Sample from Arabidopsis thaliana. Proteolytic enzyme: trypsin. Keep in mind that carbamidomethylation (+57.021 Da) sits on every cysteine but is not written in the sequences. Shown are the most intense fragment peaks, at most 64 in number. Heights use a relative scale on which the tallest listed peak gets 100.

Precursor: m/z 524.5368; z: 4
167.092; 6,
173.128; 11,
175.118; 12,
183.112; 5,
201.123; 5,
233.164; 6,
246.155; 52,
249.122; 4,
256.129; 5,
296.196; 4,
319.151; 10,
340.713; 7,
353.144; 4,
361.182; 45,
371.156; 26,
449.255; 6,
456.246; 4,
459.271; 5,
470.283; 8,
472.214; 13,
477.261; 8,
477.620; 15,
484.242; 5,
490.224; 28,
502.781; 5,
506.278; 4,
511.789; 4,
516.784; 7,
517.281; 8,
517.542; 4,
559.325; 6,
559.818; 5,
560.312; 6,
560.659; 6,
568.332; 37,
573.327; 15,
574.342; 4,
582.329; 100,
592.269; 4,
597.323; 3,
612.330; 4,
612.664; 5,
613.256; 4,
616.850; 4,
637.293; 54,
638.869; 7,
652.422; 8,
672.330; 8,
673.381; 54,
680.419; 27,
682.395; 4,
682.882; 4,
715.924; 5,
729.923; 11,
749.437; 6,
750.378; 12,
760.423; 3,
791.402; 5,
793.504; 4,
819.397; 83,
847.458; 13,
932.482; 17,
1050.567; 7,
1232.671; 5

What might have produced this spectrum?
RGQKPLPGTDIIS[-18.0106]LFEDAR (prob. 0.90)

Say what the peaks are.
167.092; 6 unassigned,
173.128; 11 unassigned,
175.118; 12 y1+,
183.112; 5 IS[-18.0106] internal,
201.123; 5 unassigned,
233.164; 6 unassigned,
246.155; 52 y2+,
249.122; 4 unassigned,
256.129; 5 PGT internal,
296.196; 4 IIS[-18.0106] internal,
319.151; 10 y5++,
340.713; 7 b6++,
353.144; 4 unassigned,
361.182; 45 y3+,
371.156; 26 PGTD internal,
449.255; 6 b13+++,
456.246; 4 unassigned,
459.271; 5 b9-H2O++,
470.283; 8 b4+,
472.214; 13 y4-H2O+,
477.261; 8 unassigned,
477.620; 15 unassigned,
484.242; 5 PGTDI internal,
490.224; 28 y4+,
502.781; 5 unassigned,
506.278; 4 unassigned,
511.789; 4 unassigned,
516.784; 7 b10-H2O++,
517.281; 8 b10-H2O++ iso1,
517.542; 4 unassigned,
559.325; 6 unassigned,
559.818; 5 unassigned,
560.312; 6 unassigned,
560.659; 6 unassigned,
568.332; 37 unassigned,
573.327; 15 b11-H2O++,
574.342; 4 unassigned,
582.329; 100 b11++,
592.269; 4 unassigned,
597.323; 3 PGTDII internal,
612.330; 4 unassigned,
612.664; 5 unassigned,
613.256; 4 unassigned,
616.850; 4 unassigned,
637.293; 54 y5+,
638.869; 7 b12++,
652.422; 8 a6+,
672.330; 8 unassigned,
673.381; 54 b13++,
680.419; 27 b6+,
682.395; 4 unassigned,
682.882; 4 unassigned,
715.924; 5 unassigned,
729.923; 11 b14++,
749.437; 6 unassigned,
750.378; 12 y6+,
760.423; 3 unassigned,
791.402; 5 unassigned,
793.504; 4 unassigned,
819.397; 83 y7+,
847.458; 13 unassigned,
932.482; 17 y8+,
1050.567; 7 b10+,
1232.671; 5 unassigned

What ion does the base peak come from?
The peak at m/z 582.329 is assigned to b11++, which represents the first 11 residues (RGQKPLPGTDI), charge 2+.